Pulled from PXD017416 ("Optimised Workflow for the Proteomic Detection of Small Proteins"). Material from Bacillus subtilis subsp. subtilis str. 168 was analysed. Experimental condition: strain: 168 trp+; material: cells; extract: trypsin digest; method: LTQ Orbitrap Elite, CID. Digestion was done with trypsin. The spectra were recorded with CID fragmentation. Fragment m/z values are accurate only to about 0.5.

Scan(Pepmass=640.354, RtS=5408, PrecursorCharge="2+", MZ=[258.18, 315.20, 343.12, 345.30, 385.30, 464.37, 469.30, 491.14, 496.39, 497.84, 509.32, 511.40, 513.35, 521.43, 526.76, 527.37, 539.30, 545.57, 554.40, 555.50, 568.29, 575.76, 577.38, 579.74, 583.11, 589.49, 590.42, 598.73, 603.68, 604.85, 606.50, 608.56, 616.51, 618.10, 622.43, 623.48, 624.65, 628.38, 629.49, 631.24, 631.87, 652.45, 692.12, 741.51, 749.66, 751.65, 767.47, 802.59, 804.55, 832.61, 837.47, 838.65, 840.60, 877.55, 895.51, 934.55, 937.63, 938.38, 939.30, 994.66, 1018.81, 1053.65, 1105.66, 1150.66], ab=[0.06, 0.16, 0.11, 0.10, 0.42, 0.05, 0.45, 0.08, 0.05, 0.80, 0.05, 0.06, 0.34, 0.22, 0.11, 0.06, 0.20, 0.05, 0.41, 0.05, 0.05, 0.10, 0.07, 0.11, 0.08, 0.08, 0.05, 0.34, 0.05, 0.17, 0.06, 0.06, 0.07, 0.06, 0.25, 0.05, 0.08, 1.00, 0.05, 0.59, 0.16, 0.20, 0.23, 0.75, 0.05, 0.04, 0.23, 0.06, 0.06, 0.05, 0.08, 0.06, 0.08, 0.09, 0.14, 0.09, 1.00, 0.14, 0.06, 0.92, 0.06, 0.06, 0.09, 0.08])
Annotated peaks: y3 385.30, y4 513.35, y5 628.38, y6 741.51, y7 840.60, y8 937.63, y8^2 469.30, y9 994.66, y9^2 497.84, y10^2 554.40, y11^2 583.11, b4 343.12, b6 539.30, b7 652.45, b8 767.47, b9 895.51, b11 1105.66, y4-NH3 496.39, b9-H2O 877.55, a3 258.18, a4 315.20, a6 511.40, precursor-H2O^2 631.24, y5 13C 629.49
Proposed sequence: N(deam)GIGPVIDQPIR (confident)
PTMs: deamidation on N1 | Formula: C56H94N16O18 | Theoretical neutral mass: 1278.6932 Da | Intensity explained: 69% | Residues whose order the peaks leave open: P10-I11